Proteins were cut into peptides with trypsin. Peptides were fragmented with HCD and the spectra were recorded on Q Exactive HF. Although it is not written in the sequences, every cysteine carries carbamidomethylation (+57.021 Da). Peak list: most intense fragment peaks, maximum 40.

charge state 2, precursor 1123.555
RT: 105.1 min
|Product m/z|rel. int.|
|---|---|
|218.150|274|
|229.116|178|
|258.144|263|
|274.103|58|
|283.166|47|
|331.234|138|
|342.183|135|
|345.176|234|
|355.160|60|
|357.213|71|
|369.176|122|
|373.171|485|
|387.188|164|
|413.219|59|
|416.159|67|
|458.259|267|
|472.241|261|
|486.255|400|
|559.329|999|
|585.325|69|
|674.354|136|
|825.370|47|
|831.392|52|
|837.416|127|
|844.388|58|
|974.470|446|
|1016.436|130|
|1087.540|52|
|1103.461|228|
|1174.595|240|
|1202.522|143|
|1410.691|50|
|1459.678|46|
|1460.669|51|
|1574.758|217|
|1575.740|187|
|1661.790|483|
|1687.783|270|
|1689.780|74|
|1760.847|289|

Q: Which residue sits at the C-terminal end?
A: Lysine (K)

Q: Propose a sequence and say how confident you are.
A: IDTGVVSGDEVSIHYDPMIAK
Assignment confidence: near certain, 99%
Competing matches: none in contention

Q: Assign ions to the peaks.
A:
218.15,y2
229.12,b2
258.14,internal-TGV
274.10,internal-DTG
331.23,y3
342.18,internal-PMI
357.21,internal-TGVV
369.18,b4-H2O
373.17,internal-DTGV
387.19,b4
413.22,internal-PMIA
416.16,internal-HYD
458.26,a5
486.26,b5
559.33,y5
585.33,b6
674.35,y6
831.39,y15^2+
837.42,y7
974.47,y8
1174.60,y10
1574.76,y14
1661.79,y15
1687.78,b16
1760.85,y16